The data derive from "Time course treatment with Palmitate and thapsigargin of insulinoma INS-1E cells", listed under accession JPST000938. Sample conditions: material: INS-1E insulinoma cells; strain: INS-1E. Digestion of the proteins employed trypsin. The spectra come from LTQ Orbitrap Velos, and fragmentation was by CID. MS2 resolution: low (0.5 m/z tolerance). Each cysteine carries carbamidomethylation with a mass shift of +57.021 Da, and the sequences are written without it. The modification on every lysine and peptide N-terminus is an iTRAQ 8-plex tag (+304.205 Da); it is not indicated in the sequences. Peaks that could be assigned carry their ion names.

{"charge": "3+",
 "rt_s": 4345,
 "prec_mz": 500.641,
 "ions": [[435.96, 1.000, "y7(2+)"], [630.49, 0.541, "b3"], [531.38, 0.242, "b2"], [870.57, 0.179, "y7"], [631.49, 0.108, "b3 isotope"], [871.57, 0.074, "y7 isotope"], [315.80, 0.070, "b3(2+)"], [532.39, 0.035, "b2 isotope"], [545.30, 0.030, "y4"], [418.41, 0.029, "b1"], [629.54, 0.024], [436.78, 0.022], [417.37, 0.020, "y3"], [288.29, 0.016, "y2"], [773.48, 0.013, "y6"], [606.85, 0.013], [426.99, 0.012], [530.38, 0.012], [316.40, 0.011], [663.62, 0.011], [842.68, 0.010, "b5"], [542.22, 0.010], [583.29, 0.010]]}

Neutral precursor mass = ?
1498.901 Da, the result of (m/z minus 1.00728) times 3.

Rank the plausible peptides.
1. LLVPDIQEIR	near certain, 99%

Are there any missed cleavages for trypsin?
Count: 0.

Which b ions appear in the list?
b1, b2, b3 and b5.

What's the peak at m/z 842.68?
m/z 842.68, ion b5, the first 5 residues (LLVPD), charge 1+.

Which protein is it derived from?
Kinesin-like protein KIF1A (Kif1a, F1M4A4, Rattus norvegicus), residues 1579 to 1588.